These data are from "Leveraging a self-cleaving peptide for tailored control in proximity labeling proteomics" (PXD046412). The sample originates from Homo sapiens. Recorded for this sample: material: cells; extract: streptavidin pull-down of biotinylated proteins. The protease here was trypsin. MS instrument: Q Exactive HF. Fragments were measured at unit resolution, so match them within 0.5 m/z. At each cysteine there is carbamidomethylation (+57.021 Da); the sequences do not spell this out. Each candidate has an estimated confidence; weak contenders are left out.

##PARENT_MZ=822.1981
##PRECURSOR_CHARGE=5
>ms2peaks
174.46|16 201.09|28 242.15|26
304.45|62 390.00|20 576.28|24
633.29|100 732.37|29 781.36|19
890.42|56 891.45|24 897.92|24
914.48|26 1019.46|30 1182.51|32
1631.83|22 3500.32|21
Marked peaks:
b(5)	633.29
b(34)+++	1182.51
b(21)-H2O++	1019.46
Proposed sequence: LM[Oxidation]QEDEAIPTGGAP[Oxidation]GSP[Oxidation]GGLEEIFGSLDSLREEIEQMR
Match probability: 0.15
Not ruled out: IYPSFTYYRSGEVLYLSCSADSNPPAQYSWTINEK (0.10); LM[Oxidation]QEDEAIPTGGAP[Oxidation]GSPGGLEEIFGSLDSLREEIEQM[Oxidation]R (0.10); LM[Oxidation]QEDEAIPTGGAPGSP[Oxidation]GGLEEIFGSLDSLREEIEQM[Oxidation]R (0.10)
Measured neutral mass: 4105.954 Da